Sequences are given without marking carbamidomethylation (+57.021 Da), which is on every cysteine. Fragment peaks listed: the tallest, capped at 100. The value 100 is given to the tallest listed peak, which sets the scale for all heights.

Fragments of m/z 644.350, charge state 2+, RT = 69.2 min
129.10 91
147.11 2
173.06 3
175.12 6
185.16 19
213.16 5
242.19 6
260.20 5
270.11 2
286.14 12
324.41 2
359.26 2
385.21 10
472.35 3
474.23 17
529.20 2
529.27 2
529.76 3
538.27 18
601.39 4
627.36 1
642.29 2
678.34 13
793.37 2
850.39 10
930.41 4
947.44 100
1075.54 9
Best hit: VIKPGDCVLMR
ID confidence: confident, 99%
Alternative assignments: n/a
Modifications: only the fixed ones
Formula: C55H98N16O15S2
Monoisotopic mass: 1286.6839 Da
Cleavages seen: 6 of 10
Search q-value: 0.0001
Neutral mass: 1286.685 Da
Fragment annotation: int(GD) = 173.06, y1 = 175.12, a2 = 185.16, b2 = 213.16, int(IK) = 242.19, int(PGD) = 270.11, y8^2+ = 474.23, int(PGDCV) = 529.20, y9-NH3^2+ = 529.76, y9^2+ = 538.27, int(PGDCVL) = 642.29, y5 = 678.34, y6 = 793.37, y7 = 850.39, y8-NH3 = 930.41, y8 = 947.44, y9 = 1075.54

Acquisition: For digestion, trypsin was used. Which instrument? Q Exactive.